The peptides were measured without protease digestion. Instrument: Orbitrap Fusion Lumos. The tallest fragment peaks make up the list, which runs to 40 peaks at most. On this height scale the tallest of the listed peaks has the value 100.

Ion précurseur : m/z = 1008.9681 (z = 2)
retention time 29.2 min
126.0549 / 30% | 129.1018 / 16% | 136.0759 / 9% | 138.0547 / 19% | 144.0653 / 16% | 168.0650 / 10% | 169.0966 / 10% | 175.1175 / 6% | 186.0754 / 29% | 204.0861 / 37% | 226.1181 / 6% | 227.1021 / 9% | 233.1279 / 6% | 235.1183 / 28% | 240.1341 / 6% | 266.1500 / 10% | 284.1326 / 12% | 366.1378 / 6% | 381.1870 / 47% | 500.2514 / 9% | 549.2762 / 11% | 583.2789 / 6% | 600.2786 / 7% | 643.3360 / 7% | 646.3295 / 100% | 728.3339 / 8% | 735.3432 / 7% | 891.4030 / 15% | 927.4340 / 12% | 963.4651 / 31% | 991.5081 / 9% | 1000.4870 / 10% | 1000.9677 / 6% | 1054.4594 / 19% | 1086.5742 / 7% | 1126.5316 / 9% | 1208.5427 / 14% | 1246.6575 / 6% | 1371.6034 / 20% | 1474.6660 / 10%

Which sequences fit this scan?
YPGPQGYQYPGYPPAPHQ - firm, 99%

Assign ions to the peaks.
284.13 y2 +HQ, 381.19 y3 +P, 549.28 y5 +PA, 646.33 y6 +P, 963.47 y9 +PGY, 1126.53 y10 +Y, 1474.67 y13 +GYQ, 927.43 y17++, 600.28 b6, 891.40 b8 +YQ, 1054.46 b9 +Y, 1208.54 b11 +PG, 1371.60 b12 +Y, 233.13 a2, 169.10 internal PA, 226.12 internal PQ, 235.12 internal PH, 266.15 internal PPA, 136.08 Y immonium

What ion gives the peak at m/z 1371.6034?
Ion: b12. m/z: 1371.6034. Corresponds to the first 12 residues (YPGPQGYQYPGY), charge 1+.

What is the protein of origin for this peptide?
Programmed cell death 6-interacting protein (LOC103509123, A0A3Q0IXC5), residues 721 to 738; the same sequence is also encoded elsewhere (other genes: 1).

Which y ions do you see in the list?
y2, y3, y5, y6, y9, y10, y13 and y17.

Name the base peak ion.
Ion: y6. m/z: 646.3295. Corresponds to the last 6 residues (PPAPHQ), charge 1+.